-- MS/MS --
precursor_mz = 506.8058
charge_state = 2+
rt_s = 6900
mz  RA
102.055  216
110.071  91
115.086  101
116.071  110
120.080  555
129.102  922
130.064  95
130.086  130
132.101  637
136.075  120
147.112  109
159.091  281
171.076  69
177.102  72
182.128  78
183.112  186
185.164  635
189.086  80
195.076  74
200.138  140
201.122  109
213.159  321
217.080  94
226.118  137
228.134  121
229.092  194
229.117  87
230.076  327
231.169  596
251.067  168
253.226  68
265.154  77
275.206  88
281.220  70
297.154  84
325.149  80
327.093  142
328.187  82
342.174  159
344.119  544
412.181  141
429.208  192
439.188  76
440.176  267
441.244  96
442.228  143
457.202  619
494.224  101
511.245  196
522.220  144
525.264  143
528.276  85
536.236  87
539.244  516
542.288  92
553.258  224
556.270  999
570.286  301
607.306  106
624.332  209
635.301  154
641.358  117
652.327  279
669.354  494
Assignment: VIDNNIIVL
Probability: 99%
Runners-up: none close
Calculated monoisotopic mass: 1011.5964 Da; Error: +0.6 ppm; Matched intensity: 44%; Cleavages seen: 7 of 8; Taxon: Bacillus subtilis; Neutral mass: 1011.597 Da; Order taken from the database: V1-I2
Peaks accounted for:
ion	m/z
y_1	132.10
a_2	185.16
b_2	213.16
y_2	231.17
b_3	328.19
internal NNI	342.17
internal DNN	344.12
b_4	442.23
internal IDNN	457.20
a_5	528.28
b_5-NH3	539.24
b_5	556.27
a_6	641.36
b_6-NH3	652.33
b_6	669.35

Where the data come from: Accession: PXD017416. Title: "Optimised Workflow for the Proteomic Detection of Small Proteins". Sample source (organism): Bacillus subtilis subsp. subtilis str. 168. The sample: strain: 168 trp+; material: cells (intracellular proteins); extract: Lys-C digest; method: Q Exactive, HCD. Fragmentation = HCD.